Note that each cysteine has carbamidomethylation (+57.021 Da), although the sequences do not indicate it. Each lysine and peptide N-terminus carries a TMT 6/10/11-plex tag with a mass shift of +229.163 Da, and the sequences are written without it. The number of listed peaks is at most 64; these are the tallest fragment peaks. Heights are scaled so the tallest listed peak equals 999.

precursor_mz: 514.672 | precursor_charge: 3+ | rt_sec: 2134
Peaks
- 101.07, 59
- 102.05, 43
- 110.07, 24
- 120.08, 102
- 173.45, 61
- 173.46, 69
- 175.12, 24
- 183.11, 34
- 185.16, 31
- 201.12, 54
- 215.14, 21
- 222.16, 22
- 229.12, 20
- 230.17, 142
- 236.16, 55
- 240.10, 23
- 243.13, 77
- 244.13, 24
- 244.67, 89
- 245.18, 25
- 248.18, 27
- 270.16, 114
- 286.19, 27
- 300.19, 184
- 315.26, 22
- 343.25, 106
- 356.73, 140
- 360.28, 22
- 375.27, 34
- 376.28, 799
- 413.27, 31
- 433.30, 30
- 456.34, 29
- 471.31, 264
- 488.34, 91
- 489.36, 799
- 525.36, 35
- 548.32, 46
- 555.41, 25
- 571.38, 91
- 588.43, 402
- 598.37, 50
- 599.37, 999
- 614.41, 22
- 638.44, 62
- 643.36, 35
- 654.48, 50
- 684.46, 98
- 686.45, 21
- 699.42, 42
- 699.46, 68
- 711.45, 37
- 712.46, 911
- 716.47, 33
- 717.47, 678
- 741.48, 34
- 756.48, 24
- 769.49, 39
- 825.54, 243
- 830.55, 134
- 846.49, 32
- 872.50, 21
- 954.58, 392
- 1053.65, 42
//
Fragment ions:
376.28 → y1
489.36 → y2
245.18 → y2^2
588.43 → y3
717.47 → y4
830.55 → y5
343.25 → b1
471.31 → b2
599.37 → b3
712.46 → b4
825.54 → b5
954.58 → b6
1053.65 → b7
699.46 → y4-H2O
315.26 → a1
571.38 → a3
684.46 → a4
201.12 → internal EV-CO
215.14 → internal IE-CO
229.12 → internal EV
243.13 → internal IE
101.07 → imm(Q)
102.05 → imm(E)
230.17 → intact tag
Call: LQQLIEVLK (99%)
Mods: only the fixed ones
Chemical formula: C66[13C]8H130N14[15N]2O18
Calculated monoisotopic mass: 1540.9958 Da
Explained intensity: 77%
Bonds covered: 8 of 8
Protein: Acrosin (ACR, P10323)
Location: 388-396
Organism: Homo sapiens
Measured neutral mass: 1540.994 Da

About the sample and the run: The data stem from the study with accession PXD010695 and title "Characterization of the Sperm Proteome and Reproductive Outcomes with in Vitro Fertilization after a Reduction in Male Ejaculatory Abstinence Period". Species sampled: Homo sapiens. Sample details: material: sperm from semen; clinical group: normal. The digesting enzyme was trypsin. For these measurements the instrument was Orbitrap Fusion and fragmentation was done by HCD.